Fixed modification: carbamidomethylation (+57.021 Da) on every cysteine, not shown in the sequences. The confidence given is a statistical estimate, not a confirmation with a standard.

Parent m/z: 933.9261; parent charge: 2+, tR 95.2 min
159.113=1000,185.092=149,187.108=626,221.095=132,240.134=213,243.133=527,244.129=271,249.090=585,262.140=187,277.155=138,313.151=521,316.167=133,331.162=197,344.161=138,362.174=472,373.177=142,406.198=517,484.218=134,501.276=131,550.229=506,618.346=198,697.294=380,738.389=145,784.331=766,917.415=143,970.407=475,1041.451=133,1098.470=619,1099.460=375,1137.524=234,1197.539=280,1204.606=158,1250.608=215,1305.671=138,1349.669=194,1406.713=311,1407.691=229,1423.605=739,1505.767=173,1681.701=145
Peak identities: nothing assigned
Peptide candidates: no peptide assigned
Measured neutral mass: 1865.838 Da

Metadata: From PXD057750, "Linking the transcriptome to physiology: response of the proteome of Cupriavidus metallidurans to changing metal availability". This sample is of Cupriavidus metallidurans CH34 origin. Conditions of this sample: medium: Tris-buffered mineral salt medium with sodium gluconate. The sample was digested using trypsin. Fragmentation was carried out by HCD, with Orbitrap Exploris 480 as the instrument.